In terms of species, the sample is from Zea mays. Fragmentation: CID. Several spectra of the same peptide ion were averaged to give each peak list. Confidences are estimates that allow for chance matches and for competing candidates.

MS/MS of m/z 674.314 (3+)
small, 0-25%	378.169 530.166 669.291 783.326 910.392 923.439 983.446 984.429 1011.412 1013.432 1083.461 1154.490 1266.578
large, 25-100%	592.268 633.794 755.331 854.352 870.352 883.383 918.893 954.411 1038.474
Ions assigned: 378.169 y6++, 530.166 int PDDSD, 592.268 y5, 633.794 b12++, 755.331 y6, 870.352 y7, 883.383 y15++, 910.392 y16-NH3++, 918.893 y16++, 923.439 b9, 954.411 y17++, 983.446 y8, 1038.474 b10, 1266.578 b12
Possible identities:
1) LAAPRPDDSDLDYN[Deamidated]GC[Carbamidomethyl]LK 90%
Modifications: deamidation on N14 and carbamidomethylation on C16
Calculated monoisotopic mass: 2019.9208 Da
Intensity explained: 87%